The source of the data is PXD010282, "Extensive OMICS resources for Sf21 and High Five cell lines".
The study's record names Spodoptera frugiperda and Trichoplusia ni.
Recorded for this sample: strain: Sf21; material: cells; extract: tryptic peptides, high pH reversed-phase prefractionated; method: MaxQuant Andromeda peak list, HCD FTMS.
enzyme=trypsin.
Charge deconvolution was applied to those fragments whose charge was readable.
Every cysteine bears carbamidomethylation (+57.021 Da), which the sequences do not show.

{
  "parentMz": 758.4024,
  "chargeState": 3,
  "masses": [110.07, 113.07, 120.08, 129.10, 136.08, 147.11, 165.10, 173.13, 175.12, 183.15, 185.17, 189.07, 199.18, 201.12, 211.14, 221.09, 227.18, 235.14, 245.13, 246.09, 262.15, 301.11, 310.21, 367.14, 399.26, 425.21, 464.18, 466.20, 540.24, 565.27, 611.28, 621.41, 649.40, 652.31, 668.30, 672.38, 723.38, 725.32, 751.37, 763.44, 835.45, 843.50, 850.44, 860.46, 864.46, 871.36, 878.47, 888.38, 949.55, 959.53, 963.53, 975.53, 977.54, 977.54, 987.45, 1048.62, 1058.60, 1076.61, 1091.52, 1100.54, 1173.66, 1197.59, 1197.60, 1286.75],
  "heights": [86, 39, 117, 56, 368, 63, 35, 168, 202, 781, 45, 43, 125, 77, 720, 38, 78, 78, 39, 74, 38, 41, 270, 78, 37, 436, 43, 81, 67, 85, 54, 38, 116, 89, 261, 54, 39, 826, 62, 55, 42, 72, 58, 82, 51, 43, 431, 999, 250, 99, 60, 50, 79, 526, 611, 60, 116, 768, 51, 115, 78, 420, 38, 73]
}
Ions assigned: y1 +R 175.12 | y2 +S 262.15 | y3 +Y 425.21 | y4 +D 540.24 | y5 +A 611.28 | y6 +G 668.30 | y7 +G 725.32 | y8 +Y 888.38 | y9 +V 987.45 | y10 +I 1100.54 | y11 +P 1197.59 | b2 +LL 227.18 | b4 +TA 399.26 | b6 +LH 649.40 | b7 +N 763.44 | b8 +D 878.47 | b9 +V 977.54 | b10 +V 1076.61 | b11 +P 1173.66 | b12 +I 1286.75 | y2-NH3 245.13 | y8-NH3 871.36 | b3-H2O 310.21 | b8-H2O 860.46 | b9-H2O 959.53 | b10-H2O 1058.60 | a2 199.18 | a6 621.41 | a9 949.55 | a10 1048.62 | PI-CO internal 183.15 | PI internal 211.14 | YG internal 221.09 | GGAD internal 301.11 | HND internal 367.14 | HNDV internal 466.20 | imm(H) 110.07 | imm(Y) 136.08
Top candidate: LLTALHNDVVPIVYGGADYSR (high, 99%)
PTMs: none
Precursor mass error: +0.1 ppm
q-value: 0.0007
Precursor neutral mass: 2272.185 Da
Stretches of unproven order: T3-A4, L5-H6